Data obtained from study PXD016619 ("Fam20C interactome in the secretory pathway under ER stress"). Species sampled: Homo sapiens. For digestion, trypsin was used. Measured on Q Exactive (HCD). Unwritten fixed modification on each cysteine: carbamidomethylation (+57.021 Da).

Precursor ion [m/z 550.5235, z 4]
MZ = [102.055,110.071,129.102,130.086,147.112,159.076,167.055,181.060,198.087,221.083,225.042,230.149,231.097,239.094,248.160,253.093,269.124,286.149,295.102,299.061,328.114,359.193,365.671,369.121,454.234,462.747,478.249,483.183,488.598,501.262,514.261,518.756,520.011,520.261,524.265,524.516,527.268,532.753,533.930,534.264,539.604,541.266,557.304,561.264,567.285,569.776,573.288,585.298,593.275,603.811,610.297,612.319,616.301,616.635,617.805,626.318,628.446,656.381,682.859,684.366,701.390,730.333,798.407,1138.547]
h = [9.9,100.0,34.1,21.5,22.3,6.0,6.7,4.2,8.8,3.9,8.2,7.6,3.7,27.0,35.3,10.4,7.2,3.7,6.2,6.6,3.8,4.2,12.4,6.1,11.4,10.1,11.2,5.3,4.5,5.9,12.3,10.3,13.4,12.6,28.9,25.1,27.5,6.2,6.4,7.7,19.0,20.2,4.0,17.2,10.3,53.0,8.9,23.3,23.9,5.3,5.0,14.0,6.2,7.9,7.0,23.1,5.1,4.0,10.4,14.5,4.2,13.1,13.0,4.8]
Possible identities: no peptide assigned